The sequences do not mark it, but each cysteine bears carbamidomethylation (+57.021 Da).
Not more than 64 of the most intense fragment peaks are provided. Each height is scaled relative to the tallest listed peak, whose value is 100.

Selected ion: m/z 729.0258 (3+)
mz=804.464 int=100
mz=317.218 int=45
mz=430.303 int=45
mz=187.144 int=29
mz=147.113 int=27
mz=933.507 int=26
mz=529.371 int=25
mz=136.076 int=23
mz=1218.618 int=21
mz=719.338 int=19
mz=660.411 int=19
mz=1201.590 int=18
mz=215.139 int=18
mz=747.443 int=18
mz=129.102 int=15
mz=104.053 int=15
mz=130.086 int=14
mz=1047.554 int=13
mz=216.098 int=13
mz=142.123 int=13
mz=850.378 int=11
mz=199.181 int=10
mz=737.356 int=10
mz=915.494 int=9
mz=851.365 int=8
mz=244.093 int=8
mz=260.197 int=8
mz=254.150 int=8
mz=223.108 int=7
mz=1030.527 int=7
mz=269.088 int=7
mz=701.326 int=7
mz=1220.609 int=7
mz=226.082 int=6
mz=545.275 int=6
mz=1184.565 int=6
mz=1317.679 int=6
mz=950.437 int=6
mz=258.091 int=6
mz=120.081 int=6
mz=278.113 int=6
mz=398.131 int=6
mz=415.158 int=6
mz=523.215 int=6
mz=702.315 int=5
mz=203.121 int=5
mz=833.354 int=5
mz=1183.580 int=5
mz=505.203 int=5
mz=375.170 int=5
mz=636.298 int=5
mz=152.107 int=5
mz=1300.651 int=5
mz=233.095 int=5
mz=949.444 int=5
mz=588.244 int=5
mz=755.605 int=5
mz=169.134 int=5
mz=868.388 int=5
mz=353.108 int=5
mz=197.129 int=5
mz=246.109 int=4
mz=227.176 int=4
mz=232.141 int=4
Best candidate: LTGSYNTMVGNNEGSMVLGLK (confidence 90%) / LTGSYNTMVGNNEGSMVLGIK (confidence 5%)
Mods: none; Explained intensity: 80%; Measured neutral mass: 2184.056 Da
Peak identities (top candidate):
mz=804.464 int=100 (y_8)
mz=317.218 int=45 (y_3)
mz=430.303 int=45 (y_4)
mz=187.144 int=29 (a_2)
mz=147.113 int=27 (y_1)
mz=933.507 int=26 (y_9)
mz=529.371 int=25 (y_5)
mz=136.076 int=23 (imm Y)
mz=1218.618 int=21 (y_12)
mz=719.338 int=19 (b_7-H2O)
mz=660.411 int=19 (y_6)
mz=1201.590 int=18 (y_12-NH3)
mz=215.139 int=18 (b_2)
mz=747.443 int=18 (y_7)
mz=129.102 int=15 (y_1-H2O)
mz=104.053 int=15 (imm M)
mz=130.086 int=14 (y_1-NH3)
mz=1047.554 int=13 (y_10)
mz=216.098 int=13 (internal-NT)
mz=142.123 int=13 (n/a)
mz=850.378 int=11 (b_8-H2O)
mz=199.181 int=10 (n/a)
mz=737.356 int=10 (n/a)
mz=915.494 int=9 (y_9-H2O)
mz=851.365 int=8 (b_8-NH3)
mz=244.093 int=8 (internal-NE)
mz=260.197 int=8 (y_2)
mz=254.150 int=8 (b_3-H2O)
mz=223.108 int=7 (n/a)
mz=1030.527 int=7 (y_10-NH3)
mz=269.088 int=7 (n/a)
mz=701.326 int=7 (n/a)
mz=1220.609 int=7 (n/a)
mz=226.082 int=6 (internal-NE-H2O)
mz=545.275 int=6 (n/a)
mz=1184.565 int=6 (n/a)
mz=1317.679 int=6 (y_13)
mz=950.437 int=6 (b_9-NH3)
mz=258.091 int=6 (n/a)
mz=120.081 int=6 (n/a)
mz=278.113 int=6 (internal-YN)
mz=398.131 int=6 (n/a)
mz=415.158 int=6 (internal-GNNE)
mz=523.215 int=6 (n/a)
mz=702.315 int=5 (n/a)
mz=203.121 int=5 (n/a)
mz=833.354 int=5 (n/a)
mz=1183.580 int=5 (n/a)
mz=505.203 int=5 (n/a)
mz=375.170 int=5 (internal-GSMV)
mz=636.298 int=5 (b_6)
mz=152.107 int=5 (n/a)
mz=1300.651 int=5 (y_13-NH3)
mz=233.095 int=5 (internal-TM)
mz=949.444 int=5 (b_9-H2O)
mz=588.244 int=5 (n/a)
mz=755.605 int=5 (n/a)
mz=169.134 int=5 (n/a)
mz=868.388 int=5 (b_8)
mz=353.108 int=5 (n/a)
mz=197.129 int=5 (b_2-H2O)
mz=246.109 int=4 (internal-TGS)
mz=227.176 int=4 (n/a)
mz=232.141 int=4 (n/a)

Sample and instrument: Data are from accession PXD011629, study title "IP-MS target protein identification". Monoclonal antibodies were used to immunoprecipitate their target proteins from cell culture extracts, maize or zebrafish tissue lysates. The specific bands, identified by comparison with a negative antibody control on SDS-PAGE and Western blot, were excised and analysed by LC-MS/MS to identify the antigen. Recorded for this sample: material: SDS-PAGE gel band of immunoprecipitate; treatment: immunoprecipitation with monoclonal antibody; extract: antibody pull-down, in-gel digest. The digest was prepared with trypsin. Peptide fragmentation: HCD.